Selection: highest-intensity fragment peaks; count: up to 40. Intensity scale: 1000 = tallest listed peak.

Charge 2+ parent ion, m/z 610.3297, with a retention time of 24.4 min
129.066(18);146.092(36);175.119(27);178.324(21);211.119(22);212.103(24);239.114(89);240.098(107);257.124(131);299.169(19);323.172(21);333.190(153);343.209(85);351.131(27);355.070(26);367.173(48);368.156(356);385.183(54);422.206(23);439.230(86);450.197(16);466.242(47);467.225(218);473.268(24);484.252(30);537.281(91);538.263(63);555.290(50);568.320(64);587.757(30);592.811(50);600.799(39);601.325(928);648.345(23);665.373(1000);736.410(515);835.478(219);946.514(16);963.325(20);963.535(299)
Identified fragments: {"y6+": 665.373, "precursor-H2O++": 601.325, "y7+": 736.410, "b3-NH3+": 368.156, "y9+": 963.535, "y8+": 835.478, "b4-NH3+": 467.225, "y6++": 333.190, "b2+": 257.124, "b2-NH3+": 240.098, "b5-H2O+": 537.281, "b2-H2O+": 239.114, "y3+": 343.209, "y5+": 568.320, "b5-NH3+": 538.263, "b3+": 385.183, "b5+": 555.290, "b3-H2O+": 367.173, "b4-H2O+": 466.242, "b4+": 484.252, "y1+": 175.119, "y6-NH3+": 648.345, "internal PPQ": 323.172, "internal QVA": 299.169, "y9-NH3+": 946.514}
Possible identities:
1. QQQVAPPQPAR, 0.99
Mods: none
Formula: C52H86N18O16
Measured neutral mass: 1218.645 Da
Order not shown by the fragments: P7-Q8, P9-A10

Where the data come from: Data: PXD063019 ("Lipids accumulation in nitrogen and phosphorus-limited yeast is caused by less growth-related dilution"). The study covers Yarrowia lipolytica and Rhodotorula toruloides. Experimental condition: strain: IFO0880; material: cells; method: label-free data-dependent acquisition, Orbitrap Fusion Lumos. Peptides were produced with trypsin as the protease. The fragments were produced by HCD.